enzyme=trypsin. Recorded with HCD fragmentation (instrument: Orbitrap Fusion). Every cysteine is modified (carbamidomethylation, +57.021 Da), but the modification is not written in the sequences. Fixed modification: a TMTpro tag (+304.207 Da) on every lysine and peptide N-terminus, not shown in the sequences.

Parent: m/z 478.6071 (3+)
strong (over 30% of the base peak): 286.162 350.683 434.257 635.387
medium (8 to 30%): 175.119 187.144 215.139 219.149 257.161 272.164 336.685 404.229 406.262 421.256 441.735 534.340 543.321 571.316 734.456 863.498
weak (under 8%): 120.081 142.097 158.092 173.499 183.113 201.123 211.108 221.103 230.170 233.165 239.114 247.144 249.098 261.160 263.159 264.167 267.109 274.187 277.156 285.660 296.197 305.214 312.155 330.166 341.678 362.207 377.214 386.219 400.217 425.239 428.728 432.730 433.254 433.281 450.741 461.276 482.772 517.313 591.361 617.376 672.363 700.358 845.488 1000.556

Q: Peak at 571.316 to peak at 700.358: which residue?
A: gap=129.042; residue=glutamate (E); residue mass=129.043

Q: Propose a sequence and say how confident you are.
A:
- EHEVTIFVR, probability 99%

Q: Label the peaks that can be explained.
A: {"120.081": "imm(F)", "158.092": "y1-NH3", "175.119": "y1", "183.113": "internal VT-H2O", "187.144": "internal TI-CO", "201.123": "internal VT", "215.139": "internal TI", "219.149": "internal FV-CO", "233.165": "internal IF-CO", "239.114": "internal HE-CO", "247.144": "internal FV", "249.098": "internal HE-H2O", "257.161": "y2-NH3", "261.160": "internal IF", "267.109": "internal HE", "274.187": "y2", "277.156": "b2-H2O^2", "286.162": "b2^2", "305.214": "cleaved tag", "312.155": "internal EVT-H2O", "330.166": "internal EVT", "341.678": "b3-H2O^2", "350.683": "b3^2", "362.207": "internal TIF", "400.217": "b4^2", "404.229": "y3-NH3", "406.262": "a1", "421.256": "y3", "434.257": "b1", "441.735": "b5-H2O^2", "450.741": "b5^2", "461.276": "internal VTIF", "517.313": "y4-NH3", "534.340": "y4", "543.321": "a2", "571.316": "b2", "617.376": "y5-H2O", "635.387": "y5", "672.363": "a3", "700.358": "b3", "734.456": "y6", "845.488": "y7-H2O", "863.498": "y7", "1000.556": "y8"}

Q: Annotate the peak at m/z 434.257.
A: That peak, m/z 434.257, is b1: the first residue (E), charge 1+.